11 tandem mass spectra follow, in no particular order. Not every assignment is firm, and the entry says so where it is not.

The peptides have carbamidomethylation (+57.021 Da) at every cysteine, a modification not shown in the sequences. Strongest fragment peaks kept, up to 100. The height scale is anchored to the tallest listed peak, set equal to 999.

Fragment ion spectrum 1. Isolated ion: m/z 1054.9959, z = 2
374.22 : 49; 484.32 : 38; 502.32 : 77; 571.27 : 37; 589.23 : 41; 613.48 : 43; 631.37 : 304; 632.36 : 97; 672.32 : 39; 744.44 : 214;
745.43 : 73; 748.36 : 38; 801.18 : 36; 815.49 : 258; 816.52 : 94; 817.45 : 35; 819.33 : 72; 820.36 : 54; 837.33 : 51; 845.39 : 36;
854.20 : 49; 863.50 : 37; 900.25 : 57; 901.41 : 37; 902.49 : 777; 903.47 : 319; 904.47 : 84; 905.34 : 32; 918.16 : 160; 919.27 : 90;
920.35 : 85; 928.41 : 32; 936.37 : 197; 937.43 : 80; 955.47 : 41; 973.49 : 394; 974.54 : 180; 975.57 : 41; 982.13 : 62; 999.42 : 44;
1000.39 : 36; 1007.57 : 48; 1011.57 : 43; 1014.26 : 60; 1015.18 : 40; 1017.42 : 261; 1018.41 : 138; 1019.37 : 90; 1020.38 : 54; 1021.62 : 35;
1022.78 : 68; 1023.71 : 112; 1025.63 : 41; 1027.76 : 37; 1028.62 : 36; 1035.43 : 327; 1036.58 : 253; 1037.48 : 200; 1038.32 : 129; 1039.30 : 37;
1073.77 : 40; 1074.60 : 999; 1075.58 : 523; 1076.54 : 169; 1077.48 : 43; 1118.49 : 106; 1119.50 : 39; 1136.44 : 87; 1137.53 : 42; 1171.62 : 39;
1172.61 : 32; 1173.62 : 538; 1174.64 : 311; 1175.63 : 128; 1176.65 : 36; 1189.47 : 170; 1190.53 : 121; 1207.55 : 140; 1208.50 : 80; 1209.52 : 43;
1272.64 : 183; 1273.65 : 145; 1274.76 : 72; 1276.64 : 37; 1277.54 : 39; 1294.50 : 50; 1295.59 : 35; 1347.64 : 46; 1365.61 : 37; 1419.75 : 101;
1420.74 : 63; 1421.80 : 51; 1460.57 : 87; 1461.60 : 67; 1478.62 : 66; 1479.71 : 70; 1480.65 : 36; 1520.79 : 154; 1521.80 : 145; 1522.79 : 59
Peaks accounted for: 631.37 -> y(6); 744.44 -> y(7); 815.49 -> y(8); 902.49 -> y(9); 1173.62 -> y(12); 1520.79 -> y(15); 589.23 -> b(4); 936.37 -> b(7); 1207.55 -> b(10); 1294.50 -> b(11); 1365.61 -> b(12); 1478.62 -> b(13); 571.27 -> b(4)-H2O; 1189.47 -> b(10)-H2O; 1276.64 -> b(11)-H2O; 1277.54 -> b(11)-NH3; 1347.64 -> b(12)-H2O; 1460.57 -> b(13)-H2O; 632.36 -> y(6) iso1; 745.43 -> y(7) iso1; 816.52 -> y(8) iso1; 903.47 -> y(9) iso1; 937.43 -> b(7) iso1; 1174.64 -> y(12) iso1; 1208.50 -> b(10) iso1; 1295.59 -> b(11) iso1; 1479.71 -> b(13) iso1; 1521.80 -> y(15) iso1
Sequence: (ac)-M(ox)RENAEM(ox)ALSSAIGEQVAK (confidence 95%)
Mass error: -5.0 ppm

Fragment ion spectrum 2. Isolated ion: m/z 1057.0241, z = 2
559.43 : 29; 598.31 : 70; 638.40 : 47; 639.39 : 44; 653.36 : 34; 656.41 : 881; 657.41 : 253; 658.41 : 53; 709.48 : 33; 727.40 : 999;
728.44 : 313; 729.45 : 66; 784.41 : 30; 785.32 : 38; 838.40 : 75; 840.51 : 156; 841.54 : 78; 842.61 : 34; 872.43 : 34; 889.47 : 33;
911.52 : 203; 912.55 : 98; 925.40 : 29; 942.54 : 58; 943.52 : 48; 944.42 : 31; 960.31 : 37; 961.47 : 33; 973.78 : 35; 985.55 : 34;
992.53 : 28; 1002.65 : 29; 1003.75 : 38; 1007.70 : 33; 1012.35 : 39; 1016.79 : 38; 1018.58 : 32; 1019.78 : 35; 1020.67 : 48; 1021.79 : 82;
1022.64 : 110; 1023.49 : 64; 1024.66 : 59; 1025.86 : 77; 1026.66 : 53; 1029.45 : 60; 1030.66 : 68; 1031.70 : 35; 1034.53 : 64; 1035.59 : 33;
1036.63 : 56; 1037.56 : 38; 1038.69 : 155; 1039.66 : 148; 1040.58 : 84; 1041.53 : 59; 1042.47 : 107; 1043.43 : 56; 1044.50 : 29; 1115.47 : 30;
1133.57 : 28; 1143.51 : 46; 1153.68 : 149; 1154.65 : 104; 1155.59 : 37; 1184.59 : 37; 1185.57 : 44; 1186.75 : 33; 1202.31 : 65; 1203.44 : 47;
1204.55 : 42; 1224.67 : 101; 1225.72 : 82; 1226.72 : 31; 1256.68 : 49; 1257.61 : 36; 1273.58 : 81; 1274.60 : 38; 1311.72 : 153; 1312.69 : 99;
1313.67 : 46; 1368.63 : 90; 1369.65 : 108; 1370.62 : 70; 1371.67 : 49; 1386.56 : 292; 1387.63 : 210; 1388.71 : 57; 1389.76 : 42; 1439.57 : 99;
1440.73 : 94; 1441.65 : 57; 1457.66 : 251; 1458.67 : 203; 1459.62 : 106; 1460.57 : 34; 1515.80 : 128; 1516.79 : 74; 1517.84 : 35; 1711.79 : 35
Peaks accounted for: 559.43 -> y(5); 656.41 -> y(6); 727.40 -> y(7); 840.51 -> y(8); 911.52 -> y(9); 1040.58 -> y(10); 1273.58 -> b(13); 1386.56 -> b(14); 1457.66 -> b(15); 638.40 -> y(6)-H2O; 709.48 -> y(7)-H2O; 1022.64 -> y(10)-H2O; 1184.59 -> b(12)-H2O; 1185.57 -> b(12)-NH3; 1368.63 -> b(14)-H2O; 1369.65 -> b(14)-NH3; 1439.57 -> b(15)-H2O; 657.41 -> y(6) iso1; 728.44 -> y(7) iso1; 841.54 -> y(8) iso1; 912.55 -> y(9) iso1; 1041.53 -> y(10) iso1; 1186.75 -> b(12)-NH3 iso1; 1274.60 -> b(13) iso1; 1370.62 -> b(14)-NH3 iso1; 1387.63 -> b(14) iso1; 1440.73 -> b(15)-H2O iso1; 1458.67 -> b(15) iso1
Sequence: GPIDNDGFSAVEAIAPGVIDR (confidence 90%)
Mass error: -7.1 ppm

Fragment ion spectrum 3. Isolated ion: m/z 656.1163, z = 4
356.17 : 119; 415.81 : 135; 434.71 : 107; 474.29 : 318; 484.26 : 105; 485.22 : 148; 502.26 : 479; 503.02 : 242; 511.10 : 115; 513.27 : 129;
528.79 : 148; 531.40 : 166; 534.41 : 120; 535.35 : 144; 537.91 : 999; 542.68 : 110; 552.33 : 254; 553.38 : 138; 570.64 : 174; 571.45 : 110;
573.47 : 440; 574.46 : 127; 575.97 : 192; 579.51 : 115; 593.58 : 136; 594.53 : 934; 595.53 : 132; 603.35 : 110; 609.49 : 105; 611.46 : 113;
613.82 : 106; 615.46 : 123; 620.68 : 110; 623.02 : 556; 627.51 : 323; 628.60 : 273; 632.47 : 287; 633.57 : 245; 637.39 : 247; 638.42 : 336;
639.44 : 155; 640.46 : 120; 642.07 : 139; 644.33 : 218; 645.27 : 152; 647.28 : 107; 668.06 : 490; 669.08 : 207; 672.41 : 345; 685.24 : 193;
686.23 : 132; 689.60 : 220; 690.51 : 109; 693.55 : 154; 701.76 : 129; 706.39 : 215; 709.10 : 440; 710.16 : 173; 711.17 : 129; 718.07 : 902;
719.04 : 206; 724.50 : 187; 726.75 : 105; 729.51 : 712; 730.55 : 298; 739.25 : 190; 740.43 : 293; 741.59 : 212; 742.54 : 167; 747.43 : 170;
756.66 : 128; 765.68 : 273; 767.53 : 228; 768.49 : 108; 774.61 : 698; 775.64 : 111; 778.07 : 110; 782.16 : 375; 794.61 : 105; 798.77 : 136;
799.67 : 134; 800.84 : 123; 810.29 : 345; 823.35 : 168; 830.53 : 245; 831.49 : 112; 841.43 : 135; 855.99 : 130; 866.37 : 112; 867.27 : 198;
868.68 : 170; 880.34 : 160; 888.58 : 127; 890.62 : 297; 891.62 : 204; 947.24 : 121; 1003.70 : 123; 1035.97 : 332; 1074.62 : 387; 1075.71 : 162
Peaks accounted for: 474.29 -> y(4); 573.47 -> y(5); 672.41 -> y(6); 729.51 -> y(7); 830.53 -> y(8); 689.60 -> y(13) 2+; 718.07 -> y(14) 2+; 774.61 -> y(15) 2+; 810.29 -> y(16) 2+; 1035.97 -> y(20) 2+; 356.17 -> b(4); 552.33 -> b(6); 1003.70 -> b(10); 623.02 -> b(13) 2+; 947.24 -> b(19) 2+; 535.35 -> b(6)-NH3; 1074.62 -> b(11) or b(22) 2+; 574.46 -> y(5) iso1; 730.55 -> y(7) iso1; 831.49 -> y(8) iso1
Sequence: LGANPVPLQLAIGAEEAFTGVVDLVK (confidence 90%)
Mass error: -4.4 ppm

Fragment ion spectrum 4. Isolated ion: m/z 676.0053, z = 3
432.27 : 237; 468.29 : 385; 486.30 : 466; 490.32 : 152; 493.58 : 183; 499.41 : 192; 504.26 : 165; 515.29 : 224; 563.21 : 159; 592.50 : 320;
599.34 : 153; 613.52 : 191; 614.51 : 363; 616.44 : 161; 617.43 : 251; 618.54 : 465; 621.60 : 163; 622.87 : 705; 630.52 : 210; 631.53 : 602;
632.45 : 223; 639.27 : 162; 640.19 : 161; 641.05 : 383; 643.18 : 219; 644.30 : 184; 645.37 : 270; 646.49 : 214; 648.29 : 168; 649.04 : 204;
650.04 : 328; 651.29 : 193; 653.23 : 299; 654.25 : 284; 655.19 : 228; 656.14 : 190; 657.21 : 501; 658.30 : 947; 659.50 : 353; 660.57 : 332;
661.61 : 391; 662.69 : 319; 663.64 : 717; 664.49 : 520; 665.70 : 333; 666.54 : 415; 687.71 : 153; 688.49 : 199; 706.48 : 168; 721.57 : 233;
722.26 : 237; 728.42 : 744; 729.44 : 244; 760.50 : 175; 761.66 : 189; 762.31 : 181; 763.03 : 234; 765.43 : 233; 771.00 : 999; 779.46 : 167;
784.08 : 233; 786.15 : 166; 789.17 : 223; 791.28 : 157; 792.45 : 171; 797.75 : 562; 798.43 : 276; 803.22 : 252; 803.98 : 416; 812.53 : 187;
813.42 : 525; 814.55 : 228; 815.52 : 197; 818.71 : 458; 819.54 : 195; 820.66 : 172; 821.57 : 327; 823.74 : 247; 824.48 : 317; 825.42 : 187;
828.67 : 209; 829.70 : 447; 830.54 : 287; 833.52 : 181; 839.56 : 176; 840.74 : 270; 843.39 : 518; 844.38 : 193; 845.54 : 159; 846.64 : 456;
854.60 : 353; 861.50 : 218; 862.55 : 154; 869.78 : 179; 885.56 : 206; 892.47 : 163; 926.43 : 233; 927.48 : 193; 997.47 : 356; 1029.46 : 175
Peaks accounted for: 432.27 -> y(4); 728.42 -> y(8); 843.39 -> y(9); 1029.46 -> y(10); 515.29 -> y(10) 2+; 771.00 -> y(15) 2+; 821.57 -> y(16) 2+; 486.30 -> b(5); 926.43 -> b(9); 997.47 -> b(10); 499.41 -> b(10) 2+; 592.50 -> b(11) 2+; 650.04 -> b(12) 2+; 797.75 -> b(16) 2+; 854.60 -> b(17) 2+; 468.29 -> b(5)-H2O; 779.46 -> b(8)-H2O; 729.44 -> y(8) iso1; 844.38 -> y(9) iso1
Sequence: LSLATPVDEAWDGPAALDGK (confidence 90%)
Mass error: -5.6 ppm

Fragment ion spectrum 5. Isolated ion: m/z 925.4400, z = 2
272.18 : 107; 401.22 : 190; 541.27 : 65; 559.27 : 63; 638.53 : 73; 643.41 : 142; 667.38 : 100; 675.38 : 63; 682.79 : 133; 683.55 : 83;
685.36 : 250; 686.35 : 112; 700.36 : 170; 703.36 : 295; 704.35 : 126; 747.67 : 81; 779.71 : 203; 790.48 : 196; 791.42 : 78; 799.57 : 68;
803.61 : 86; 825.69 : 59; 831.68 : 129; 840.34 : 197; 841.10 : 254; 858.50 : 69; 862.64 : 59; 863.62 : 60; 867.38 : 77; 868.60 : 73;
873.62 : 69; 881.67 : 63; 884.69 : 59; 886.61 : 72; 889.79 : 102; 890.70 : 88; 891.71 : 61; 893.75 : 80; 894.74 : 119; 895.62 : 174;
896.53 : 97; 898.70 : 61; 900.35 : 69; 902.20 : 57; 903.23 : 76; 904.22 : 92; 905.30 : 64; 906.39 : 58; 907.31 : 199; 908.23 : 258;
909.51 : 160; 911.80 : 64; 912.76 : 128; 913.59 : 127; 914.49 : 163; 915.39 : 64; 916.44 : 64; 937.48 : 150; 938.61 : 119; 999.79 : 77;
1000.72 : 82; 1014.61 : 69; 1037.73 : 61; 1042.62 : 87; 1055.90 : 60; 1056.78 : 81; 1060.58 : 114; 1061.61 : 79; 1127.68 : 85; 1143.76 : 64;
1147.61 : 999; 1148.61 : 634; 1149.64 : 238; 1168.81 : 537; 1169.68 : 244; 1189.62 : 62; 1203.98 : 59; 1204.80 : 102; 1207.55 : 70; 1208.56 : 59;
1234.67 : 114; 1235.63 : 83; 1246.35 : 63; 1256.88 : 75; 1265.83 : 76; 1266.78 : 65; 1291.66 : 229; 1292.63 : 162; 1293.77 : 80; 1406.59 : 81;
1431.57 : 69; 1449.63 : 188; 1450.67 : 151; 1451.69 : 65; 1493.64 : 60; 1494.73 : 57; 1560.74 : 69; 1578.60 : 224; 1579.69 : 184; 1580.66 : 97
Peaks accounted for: 272.18 -> y(2); 401.22 -> y(3); 643.41 -> y(5); 790.48 -> y(6); 937.48 -> y(7); 1147.61 -> y(9); 1234.67 -> y(10); 1291.66 -> y(11); 1406.59 -> y(12); 1493.64 -> y(13); 747.67 -> y(13) 2+; 840.34 -> y(14) 2+; 559.27 -> b(5); 703.36 -> b(7); 1060.58 -> b(10); 1207.55 -> b(11); 1449.63 -> b(13); 1578.60 -> b(14); 541.27 -> b(5)-H2O; 685.36 -> b(7)-H2O; 1042.62 -> b(10)-H2O; 1189.62 -> b(11)-H2O; 1560.74 -> b(14)-H2O; 675.38 -> a(7); 686.35 -> b(7)-H2O iso1; 704.35 -> b(7) iso1; 791.42 -> y(6) iso1; 1061.61 -> b(10) iso1; 1148.61 -> y(9) iso1; 1208.56 -> b(11) iso1; 1235.63 -> y(10) iso1; 1292.63 -> y(11) iso1; 1450.67 -> b(13) iso1; 1494.73 -> y(13) iso1; 1579.69 -> b(14) iso1
Sequence: GIWSDGSPLFM(ox)EIEPR (confidence 99%)
Mass error: -3.3 ppm

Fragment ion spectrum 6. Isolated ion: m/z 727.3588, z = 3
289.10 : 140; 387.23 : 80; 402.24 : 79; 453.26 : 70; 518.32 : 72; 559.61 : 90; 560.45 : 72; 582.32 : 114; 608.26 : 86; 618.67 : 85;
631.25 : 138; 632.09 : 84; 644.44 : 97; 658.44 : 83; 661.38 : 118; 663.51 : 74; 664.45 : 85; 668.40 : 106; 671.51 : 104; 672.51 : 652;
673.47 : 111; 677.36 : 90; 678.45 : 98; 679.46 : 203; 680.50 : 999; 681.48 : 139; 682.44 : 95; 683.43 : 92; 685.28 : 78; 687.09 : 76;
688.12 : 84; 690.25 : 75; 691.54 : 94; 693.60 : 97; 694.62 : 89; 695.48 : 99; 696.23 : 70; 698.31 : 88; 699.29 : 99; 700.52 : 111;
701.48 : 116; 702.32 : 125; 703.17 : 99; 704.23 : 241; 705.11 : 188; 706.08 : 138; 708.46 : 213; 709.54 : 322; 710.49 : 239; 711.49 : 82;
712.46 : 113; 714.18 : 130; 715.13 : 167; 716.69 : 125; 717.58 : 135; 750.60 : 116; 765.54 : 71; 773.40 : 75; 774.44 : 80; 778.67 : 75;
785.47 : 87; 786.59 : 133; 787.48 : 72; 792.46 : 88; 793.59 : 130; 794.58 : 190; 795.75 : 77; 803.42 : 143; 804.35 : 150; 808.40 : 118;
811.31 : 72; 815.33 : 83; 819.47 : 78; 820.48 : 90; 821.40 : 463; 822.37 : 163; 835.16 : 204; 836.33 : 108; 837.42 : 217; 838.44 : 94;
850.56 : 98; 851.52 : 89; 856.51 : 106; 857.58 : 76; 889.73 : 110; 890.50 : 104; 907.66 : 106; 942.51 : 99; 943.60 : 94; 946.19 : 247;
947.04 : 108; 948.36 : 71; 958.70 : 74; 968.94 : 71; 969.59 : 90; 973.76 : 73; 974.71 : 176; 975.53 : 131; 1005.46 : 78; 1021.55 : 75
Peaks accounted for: 289.10 -> y(3); 402.24 -> y(4); 661.38 -> y(6); 808.40 -> y(7); 1021.55 -> y(10); 680.50 -> y(13) 2+; 958.70 -> y(18) 2+; 608.26 -> b(5); 821.40 -> b(7); 687.09 -> b(13) 2+; 803.42 -> b(7)-H2O; 822.37 -> b(7) iso1
Sequence: YTTEINVPQIGGVM(ox)QMLGGR (confidence 75%) / YTTEINVPQIGGVMQM(ox)LGGR (confidence 25%)
Same sequence; the site is what is uncertain.

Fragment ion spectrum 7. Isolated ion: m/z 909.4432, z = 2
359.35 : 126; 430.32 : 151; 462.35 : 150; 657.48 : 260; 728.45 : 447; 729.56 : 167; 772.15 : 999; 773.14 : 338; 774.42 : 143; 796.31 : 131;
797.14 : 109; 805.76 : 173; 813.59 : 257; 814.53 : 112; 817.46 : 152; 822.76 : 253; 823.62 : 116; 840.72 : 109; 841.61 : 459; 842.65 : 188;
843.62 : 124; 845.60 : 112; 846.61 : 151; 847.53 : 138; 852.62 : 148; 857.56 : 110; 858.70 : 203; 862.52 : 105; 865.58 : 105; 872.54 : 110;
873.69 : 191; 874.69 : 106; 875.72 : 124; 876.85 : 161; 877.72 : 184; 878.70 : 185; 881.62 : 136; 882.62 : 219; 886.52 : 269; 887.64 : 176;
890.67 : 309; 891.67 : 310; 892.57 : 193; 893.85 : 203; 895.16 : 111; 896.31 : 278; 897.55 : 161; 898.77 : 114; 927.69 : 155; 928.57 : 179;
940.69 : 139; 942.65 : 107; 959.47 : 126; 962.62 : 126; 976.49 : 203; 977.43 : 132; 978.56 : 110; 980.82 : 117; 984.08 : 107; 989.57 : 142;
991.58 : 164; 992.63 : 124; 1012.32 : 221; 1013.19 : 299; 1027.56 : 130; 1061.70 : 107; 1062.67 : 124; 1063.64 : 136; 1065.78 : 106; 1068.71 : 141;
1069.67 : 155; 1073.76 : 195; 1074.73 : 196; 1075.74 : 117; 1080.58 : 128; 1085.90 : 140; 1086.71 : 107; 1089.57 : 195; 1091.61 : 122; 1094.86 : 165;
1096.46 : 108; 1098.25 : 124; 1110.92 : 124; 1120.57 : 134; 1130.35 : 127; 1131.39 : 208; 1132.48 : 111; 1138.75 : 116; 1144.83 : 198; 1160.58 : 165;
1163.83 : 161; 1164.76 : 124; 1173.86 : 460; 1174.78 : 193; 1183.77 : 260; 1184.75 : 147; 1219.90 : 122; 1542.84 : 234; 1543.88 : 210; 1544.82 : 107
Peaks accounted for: 359.35 -> y(3); 430.32 -> y(4); 657.48 -> y(6); 728.45 -> y(7); 841.61 -> y(8); 940.69 -> y(9); 1068.71 -> y(10); 1183.77 -> y(11); 1542.84 -> y(14); 772.15 -> y(14) 2+; 976.49 -> b(8); 1089.57 -> b(9); 1160.58 -> b(10); 729.56 -> y(7) iso1; 842.65 -> y(8) iso1; 977.43 -> b(8) iso1; 1184.75 -> y(11) iso1; 1543.88 -> y(14) iso1
Sequence: NCPMMDQVIANIAALR with an M+1 precursor (confidence 90%)

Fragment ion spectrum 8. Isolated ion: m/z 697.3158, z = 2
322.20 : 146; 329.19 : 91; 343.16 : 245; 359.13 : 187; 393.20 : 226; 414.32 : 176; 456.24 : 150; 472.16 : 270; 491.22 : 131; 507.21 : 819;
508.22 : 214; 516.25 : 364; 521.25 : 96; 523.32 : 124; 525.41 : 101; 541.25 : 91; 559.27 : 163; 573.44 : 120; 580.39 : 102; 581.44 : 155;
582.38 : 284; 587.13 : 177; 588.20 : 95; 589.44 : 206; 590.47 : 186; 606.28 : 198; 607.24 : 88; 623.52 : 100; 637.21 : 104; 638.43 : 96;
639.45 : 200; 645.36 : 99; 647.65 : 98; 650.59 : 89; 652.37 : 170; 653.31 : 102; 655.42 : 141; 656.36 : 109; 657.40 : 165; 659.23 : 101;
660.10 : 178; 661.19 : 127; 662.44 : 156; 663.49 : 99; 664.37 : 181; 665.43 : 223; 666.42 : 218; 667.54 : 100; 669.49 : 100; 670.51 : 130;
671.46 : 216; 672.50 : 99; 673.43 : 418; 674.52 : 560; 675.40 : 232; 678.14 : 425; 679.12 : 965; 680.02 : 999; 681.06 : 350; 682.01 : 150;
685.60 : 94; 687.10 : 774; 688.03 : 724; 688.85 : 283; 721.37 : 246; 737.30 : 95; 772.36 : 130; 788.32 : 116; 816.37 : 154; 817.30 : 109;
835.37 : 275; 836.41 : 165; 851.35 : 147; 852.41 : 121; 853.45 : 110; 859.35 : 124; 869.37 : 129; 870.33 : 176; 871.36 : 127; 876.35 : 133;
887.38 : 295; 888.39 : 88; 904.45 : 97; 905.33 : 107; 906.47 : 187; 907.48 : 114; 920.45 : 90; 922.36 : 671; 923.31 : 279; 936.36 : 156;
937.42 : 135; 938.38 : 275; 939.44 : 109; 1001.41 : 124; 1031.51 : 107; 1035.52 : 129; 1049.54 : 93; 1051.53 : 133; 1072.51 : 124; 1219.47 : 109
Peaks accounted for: nothing assigned
Sequence: no reliable match

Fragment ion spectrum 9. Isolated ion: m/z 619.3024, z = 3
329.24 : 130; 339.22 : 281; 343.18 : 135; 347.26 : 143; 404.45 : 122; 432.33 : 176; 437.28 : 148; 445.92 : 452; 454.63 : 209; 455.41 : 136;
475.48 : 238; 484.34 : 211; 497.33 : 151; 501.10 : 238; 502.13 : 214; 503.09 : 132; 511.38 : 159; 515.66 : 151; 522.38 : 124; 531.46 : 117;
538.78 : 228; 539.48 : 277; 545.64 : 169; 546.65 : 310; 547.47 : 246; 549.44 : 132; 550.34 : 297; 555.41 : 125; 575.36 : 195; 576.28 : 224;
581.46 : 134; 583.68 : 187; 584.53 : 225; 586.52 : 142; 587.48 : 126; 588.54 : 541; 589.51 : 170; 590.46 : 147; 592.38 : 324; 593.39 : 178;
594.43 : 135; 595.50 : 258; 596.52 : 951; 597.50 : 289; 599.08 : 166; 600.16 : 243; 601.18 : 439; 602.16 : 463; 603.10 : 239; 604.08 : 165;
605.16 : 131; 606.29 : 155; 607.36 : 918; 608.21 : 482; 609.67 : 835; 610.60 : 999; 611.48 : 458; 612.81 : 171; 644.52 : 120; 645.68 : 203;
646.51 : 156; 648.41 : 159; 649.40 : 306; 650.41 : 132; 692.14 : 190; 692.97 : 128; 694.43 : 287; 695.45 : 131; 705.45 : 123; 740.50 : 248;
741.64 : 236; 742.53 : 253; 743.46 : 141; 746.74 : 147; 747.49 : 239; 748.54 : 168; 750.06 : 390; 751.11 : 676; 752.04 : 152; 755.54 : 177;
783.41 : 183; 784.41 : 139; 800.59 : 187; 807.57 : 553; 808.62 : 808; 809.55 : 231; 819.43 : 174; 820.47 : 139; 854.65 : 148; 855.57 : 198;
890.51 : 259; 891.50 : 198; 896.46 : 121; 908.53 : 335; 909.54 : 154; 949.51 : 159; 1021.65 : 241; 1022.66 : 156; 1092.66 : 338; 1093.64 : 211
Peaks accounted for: nothing assigned
Sequence: no peptide assigned

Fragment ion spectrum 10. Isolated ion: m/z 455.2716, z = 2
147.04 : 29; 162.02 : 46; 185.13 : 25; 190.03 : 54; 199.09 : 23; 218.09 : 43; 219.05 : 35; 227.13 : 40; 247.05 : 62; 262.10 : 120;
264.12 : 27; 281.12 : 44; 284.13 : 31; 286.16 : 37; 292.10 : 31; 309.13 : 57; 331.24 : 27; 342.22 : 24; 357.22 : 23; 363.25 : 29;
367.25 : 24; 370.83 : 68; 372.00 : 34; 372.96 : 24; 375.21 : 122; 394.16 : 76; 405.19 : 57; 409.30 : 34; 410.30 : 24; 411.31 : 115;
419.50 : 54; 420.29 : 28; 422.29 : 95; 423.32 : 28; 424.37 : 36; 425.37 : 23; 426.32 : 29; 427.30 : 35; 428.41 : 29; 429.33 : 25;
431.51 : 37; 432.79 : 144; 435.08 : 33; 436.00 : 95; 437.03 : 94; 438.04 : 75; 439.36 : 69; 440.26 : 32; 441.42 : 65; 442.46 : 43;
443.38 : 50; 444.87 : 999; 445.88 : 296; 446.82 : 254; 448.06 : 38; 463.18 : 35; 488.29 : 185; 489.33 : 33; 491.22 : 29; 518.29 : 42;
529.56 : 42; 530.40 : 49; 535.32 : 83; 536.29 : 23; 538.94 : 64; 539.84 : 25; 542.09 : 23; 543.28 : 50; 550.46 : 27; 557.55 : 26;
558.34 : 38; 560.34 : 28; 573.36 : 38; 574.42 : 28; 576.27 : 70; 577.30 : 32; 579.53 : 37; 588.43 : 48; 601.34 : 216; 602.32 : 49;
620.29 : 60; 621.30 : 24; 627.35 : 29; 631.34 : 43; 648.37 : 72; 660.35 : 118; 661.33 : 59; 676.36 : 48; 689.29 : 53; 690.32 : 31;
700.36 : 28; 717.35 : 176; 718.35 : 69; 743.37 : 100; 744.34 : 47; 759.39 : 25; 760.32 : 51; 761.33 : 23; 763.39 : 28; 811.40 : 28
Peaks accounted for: 147.04 -> y(1); 262.10 -> y(2); 375.21 -> y(3); 535.32 -> b(6); 648.37 -> b(7); 763.39 -> b(8); 357.22 -> y(3)-H2O; 536.29 -> b(6) iso1
Sequence: APVPVALDK (confidence 60%) / none of these (confidence 40%)

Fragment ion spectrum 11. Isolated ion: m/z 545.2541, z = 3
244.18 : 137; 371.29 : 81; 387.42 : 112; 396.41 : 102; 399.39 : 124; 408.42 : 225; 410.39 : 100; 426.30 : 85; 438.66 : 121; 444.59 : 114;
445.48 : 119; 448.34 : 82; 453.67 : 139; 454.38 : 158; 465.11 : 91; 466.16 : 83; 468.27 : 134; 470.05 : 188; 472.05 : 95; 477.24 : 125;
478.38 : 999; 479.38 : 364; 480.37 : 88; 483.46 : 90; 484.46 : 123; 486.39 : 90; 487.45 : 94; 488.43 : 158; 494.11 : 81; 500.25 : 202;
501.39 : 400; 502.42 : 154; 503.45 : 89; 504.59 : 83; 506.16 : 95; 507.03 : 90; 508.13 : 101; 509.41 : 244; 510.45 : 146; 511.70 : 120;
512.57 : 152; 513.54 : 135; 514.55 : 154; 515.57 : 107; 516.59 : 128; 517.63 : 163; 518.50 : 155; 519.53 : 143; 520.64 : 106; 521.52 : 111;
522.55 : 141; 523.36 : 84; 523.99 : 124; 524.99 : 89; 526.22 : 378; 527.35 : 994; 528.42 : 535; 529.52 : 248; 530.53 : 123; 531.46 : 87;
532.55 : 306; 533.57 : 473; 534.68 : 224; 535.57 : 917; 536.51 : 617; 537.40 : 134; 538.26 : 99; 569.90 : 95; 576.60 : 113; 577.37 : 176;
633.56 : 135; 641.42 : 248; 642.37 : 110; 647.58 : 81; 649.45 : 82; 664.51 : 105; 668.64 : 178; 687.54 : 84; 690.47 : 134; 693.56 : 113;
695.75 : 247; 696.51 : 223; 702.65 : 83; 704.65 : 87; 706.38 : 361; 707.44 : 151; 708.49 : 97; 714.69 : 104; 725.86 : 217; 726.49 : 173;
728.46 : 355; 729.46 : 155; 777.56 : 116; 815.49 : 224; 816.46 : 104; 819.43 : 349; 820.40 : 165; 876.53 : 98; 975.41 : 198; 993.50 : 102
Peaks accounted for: nothing assigned
Sequence: no reliable match

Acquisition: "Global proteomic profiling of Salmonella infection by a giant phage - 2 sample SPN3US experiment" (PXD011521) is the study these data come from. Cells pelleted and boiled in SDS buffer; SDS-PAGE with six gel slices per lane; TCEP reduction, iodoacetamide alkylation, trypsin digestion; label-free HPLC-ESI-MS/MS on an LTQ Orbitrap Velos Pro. Cleaved with trypsin. Tandem mass spectra were obtained on LTQ Orbitrap Velos. MS2 resolution: low (0.5 m/z tolerance).